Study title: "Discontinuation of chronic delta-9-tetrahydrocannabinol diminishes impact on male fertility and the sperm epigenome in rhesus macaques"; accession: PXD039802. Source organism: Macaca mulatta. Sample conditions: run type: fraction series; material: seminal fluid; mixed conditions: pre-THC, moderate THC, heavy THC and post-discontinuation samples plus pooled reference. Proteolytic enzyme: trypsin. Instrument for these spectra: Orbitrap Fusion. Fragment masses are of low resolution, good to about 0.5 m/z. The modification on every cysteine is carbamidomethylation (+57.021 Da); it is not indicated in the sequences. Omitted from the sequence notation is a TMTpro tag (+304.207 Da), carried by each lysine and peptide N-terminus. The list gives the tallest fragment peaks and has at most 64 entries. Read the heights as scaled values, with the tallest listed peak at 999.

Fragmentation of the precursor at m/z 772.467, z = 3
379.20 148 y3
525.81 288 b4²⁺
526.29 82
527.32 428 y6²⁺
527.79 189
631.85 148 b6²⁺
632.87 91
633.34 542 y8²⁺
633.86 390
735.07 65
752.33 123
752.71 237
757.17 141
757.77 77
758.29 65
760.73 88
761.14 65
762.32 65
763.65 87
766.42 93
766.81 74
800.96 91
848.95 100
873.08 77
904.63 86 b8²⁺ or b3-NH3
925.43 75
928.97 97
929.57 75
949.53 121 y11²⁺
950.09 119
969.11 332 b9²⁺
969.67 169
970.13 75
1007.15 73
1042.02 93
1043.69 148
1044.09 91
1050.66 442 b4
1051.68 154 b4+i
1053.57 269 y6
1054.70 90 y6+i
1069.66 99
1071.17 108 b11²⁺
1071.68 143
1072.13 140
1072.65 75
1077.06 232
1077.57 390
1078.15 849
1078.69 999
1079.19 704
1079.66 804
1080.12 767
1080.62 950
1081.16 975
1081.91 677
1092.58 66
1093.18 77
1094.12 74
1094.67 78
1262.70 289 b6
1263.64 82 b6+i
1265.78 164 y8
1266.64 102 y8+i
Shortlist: {"IKAEPDKIEGFR": "99%"}
Modified residues: only the fixed ones
Formula: C87[13C]21H178N20[15N]6O28
Theoretical neutral mass: 2314.3831 Da